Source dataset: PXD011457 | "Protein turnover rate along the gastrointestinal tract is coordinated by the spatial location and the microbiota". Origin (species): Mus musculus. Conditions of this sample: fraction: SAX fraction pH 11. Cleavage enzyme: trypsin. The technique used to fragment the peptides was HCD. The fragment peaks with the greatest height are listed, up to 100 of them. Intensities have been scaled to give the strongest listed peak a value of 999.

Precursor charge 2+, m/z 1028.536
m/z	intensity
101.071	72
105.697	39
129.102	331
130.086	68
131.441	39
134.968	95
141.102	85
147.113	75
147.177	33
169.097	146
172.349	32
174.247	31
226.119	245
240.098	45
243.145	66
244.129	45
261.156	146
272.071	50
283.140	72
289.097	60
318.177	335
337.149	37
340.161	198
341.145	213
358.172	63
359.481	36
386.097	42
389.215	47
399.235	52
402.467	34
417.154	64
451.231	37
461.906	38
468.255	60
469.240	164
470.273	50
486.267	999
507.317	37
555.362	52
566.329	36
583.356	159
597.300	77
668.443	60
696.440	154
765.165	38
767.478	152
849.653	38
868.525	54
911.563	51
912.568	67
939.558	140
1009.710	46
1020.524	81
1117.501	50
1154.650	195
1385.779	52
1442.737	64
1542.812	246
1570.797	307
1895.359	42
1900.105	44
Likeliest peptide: LERALLATASQC[Carbamidomethyl]QQPAGNK - 99%
Mods: carbamidomethylation on C12
Intensity explained: 78%
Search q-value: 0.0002
Protein match: Adenylyl cyclase-associated protein 1 (Cap1, P40124)
Position in protein: 81-99
Species: Mus musculus
Order not shown by the fragments: L1-R3, S10-Q11, C12-Q13
Fragment annotation:
101.071  Imm-Q
129.102  y1-H2O
130.086  y1-NH3
141.102  internal PA-CO
147.113  y1
169.097  internal PA
226.119  internal QP
243.145  y2-H2O
244.129  y2-NH3
261.156  y2
289.097  internal QC[Carbamidomethyl]
318.177  y3
340.161  internal PAGN
389.215  y4
399.235  b3
417.154  internal QC[Carbamidomethyl]Q
469.240  y5-NH3
470.273  b4
486.267  y5
555.362  a5
566.329  b5-NH3
583.356  b5
597.300  y6-NH3
668.443  a6
696.440  b6
767.478  b7
868.525  b8
911.563  a9
939.558  b9
1117.501  y10
1154.650  b11
1442.737  b13
1542.812  a14
1570.797  b14